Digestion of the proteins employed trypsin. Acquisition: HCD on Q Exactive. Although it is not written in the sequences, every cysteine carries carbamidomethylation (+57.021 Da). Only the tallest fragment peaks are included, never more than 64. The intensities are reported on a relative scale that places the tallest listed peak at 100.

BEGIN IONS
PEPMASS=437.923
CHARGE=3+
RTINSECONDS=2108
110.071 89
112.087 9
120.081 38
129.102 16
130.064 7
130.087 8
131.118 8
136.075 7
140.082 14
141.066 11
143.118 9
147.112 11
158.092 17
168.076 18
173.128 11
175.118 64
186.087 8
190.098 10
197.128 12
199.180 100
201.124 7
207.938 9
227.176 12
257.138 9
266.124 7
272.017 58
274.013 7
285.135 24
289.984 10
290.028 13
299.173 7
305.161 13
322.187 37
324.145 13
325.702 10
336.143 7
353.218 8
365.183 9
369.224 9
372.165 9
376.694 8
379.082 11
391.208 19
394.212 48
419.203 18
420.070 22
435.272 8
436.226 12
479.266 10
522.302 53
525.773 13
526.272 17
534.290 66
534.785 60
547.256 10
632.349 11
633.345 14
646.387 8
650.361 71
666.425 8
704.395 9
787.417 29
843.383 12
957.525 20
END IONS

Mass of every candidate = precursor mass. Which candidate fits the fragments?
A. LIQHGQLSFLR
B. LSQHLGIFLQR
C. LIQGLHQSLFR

Selected: C, LIQGLHQSLFR. b and y ion matches: 6 for A, 2 for B and 10 for C.

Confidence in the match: very strong
Fragment matches: 199.180 a2, 110.071 Imm-H, 650.361 y5, 534.290 y9-H2O++, 175.118 y1, 534.785 y9-NH3++, 522.302 y4, 394.212 y6++, 120.081 Imm-F, 322.187 y2, 787.417 y6, 957.525 y8, 158.092 y1-NH3, 305.161 y2-NH3, 227.176 b2, 436.226 int(QGLH), 173.128 int(SL-CO), 632.349 y5-H2O, 479.266 y8++, 112.087 Imm-R-NH3, 186.087 int(QG), 435.272 y3, 299.173 int(IQG), 266.124 int(HQ), 201.124 int(SL)